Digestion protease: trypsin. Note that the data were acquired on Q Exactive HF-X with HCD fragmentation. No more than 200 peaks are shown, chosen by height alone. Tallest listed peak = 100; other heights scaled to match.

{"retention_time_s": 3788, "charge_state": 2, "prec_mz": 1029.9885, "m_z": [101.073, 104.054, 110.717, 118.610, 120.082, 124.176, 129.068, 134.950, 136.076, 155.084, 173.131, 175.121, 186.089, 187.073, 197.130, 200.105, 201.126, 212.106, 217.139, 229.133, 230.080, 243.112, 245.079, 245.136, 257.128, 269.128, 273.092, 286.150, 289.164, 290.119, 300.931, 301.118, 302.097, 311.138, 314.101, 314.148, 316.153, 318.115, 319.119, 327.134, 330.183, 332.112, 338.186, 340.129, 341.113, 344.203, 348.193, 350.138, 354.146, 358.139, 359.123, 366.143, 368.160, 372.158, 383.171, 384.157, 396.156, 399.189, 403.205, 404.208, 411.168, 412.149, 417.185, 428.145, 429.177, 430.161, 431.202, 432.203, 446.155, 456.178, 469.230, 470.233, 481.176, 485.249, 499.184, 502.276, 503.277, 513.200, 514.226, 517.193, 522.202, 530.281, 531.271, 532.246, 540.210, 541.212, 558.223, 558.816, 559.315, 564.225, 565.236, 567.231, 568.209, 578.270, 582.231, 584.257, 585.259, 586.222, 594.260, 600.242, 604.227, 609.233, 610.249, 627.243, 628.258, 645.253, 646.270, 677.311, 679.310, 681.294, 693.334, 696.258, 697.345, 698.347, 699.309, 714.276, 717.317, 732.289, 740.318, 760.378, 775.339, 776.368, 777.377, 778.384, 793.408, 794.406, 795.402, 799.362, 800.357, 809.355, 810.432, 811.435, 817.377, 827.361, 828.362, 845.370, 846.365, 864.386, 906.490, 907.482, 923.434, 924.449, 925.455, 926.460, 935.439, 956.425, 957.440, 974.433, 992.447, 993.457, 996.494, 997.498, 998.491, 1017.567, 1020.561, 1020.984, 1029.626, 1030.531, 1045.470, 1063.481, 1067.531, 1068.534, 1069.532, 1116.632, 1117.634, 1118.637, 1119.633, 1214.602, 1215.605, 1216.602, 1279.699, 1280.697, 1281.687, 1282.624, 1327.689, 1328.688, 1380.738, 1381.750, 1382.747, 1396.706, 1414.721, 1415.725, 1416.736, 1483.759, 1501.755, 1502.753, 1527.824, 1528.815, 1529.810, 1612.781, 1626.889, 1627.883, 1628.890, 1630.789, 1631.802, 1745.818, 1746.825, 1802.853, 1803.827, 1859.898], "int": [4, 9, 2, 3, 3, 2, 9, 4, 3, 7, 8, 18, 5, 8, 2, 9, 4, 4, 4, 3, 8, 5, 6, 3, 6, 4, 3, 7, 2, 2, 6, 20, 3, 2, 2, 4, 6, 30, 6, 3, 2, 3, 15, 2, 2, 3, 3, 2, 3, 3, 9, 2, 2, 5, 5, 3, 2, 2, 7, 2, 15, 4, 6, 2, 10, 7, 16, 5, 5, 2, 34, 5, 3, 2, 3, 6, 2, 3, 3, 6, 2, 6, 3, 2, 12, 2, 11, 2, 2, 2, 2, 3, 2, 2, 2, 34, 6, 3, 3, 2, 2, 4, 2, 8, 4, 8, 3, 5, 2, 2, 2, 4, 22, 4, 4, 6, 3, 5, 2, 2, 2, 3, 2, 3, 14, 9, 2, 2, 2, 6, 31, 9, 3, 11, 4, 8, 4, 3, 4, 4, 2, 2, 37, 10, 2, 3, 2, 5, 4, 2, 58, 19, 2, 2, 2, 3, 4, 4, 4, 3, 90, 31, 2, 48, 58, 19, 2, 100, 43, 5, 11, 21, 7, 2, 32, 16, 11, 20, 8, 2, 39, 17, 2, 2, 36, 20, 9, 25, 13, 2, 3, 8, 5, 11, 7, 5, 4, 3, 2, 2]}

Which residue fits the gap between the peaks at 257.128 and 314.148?
Here the gap is 57.020, a match for glycine (G) with its residue mass of 57.021.

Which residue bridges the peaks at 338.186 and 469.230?
That is a gap of 131.044, so it matches methionine (M) (residue mass 131.040).

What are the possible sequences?
1. GAAGGDESSLFAADLLDMYR - 99%

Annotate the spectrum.
101.073 is a2, 104.054 is immonium M, 120.082 is immonium F, 129.068 is b2, 136.076 is immonium Y, 173.131 is int. SL-CO, 175.121 is y1, 186.089 is int. AGG, 200.105 is b3, 201.126 is int. SL, 229.133 is a4, 230.080 is int. GGD, 245.079 is int. DE, 257.128 is b4, 301.118 is int. AGGD, 314.101 is int. DES-H2O, 314.148 is b5, 330.183 is int. SLF-H2O, 332.112 is int. DES, 338.186 is y2, 348.193 is int. SLF, 359.123 is int. GGDE, 411.168 is b6-H2O, 429.177 is b6, 469.230 is y3, 470.233 is y3 isotope, 540.210 is b7-H2O, 541.212 is b7-H2O isotope, 558.223 is b7, 567.231 is y4-NH3, 584.257 is y4, 585.259 is y4 isotope, 627.243 is b8-H2O, 645.253 is b8, 697.345 is y5, 698.347 is y5 isotope, 714.276 is b9-H2O, 732.289 is b9, 793.408 is y6-NH3, 794.406 is y6-NH3 isotope, 795.402 is y6-NH3 2nd isotope, 810.432 is y6, 811.435 is y6 isotope, 817.377 is a10, 827.361 is b10-H2O, 828.362 is b10-H2O isotope, 845.370 is b10, 925.455 is y7, 926.460 is y7 isotope, 957.440 is y18-NH3^2, 974.433 is b11-H2O, 992.447 is b11, 993.457 is b11 isotope, 996.494 is y8, 997.498 is y8 isotope, 1020.984 is p-H2O^2, 1045.470 is b12-H2O, 1063.481 is b12, 1067.531 is y9, 1068.534 is y9 isotope, 1069.532 is y9 2nd isotope, 1214.602 is y10, 1215.605 is y10 isotope, 1216.602 is y10 2nd isotope, 1327.689 is y11, 1328.688 is y11 isotope, 1396.706 is y12-H2O, 1414.721 is y12, 1415.725 is y12 isotope, 1416.736 is y12 2nd isotope, 1501.755 is y13, 1502.753 is y13 isotope, 1612.781 is y14-H2O, 1630.789 is y14, 1631.802 is y14 isotope, 1745.818 is y15, 1746.825 is y15 isotope, 1802.853 is y16
Likely also present: GEMIVFTYPLIGNYGINR (2+, m/z 1029.04): 187.073 is b2, 289.164 is y2, 318.115 is b3, 431.202 is b4, 906.490 is y8, 1116.632 is y10, 1279.699 is y11, 1380.738 is y12, 1527.824 is y13, 1626.889 is y14